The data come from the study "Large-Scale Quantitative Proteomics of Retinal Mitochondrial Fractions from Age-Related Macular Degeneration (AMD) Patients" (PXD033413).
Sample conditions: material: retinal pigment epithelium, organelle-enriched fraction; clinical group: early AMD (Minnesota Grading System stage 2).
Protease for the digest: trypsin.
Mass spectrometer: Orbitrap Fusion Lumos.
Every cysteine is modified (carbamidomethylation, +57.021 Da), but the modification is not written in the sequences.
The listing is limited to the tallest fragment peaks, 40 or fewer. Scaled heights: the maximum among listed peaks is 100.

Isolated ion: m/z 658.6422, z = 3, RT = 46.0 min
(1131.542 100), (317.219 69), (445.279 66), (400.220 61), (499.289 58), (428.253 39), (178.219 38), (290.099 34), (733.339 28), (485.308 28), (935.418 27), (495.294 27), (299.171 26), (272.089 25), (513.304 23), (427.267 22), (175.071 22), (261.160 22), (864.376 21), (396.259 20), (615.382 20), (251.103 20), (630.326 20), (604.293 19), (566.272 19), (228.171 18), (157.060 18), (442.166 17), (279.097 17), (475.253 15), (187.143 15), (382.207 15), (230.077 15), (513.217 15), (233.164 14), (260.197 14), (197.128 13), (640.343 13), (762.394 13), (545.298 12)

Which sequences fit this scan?
SSDYYVKPVAMEEAQEK [very high]

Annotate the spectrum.
y4 475.253
y5 604.293
y6 733.339
y7 864.376
y8 935.418
y10 1131.542
y10^2+ 566.272
y11^2+ 630.326
b2 175.071
b3 290.099
b2-18 157.060
b3-18 272.089
internal-KPVA 396.259
internal-DYY 442.166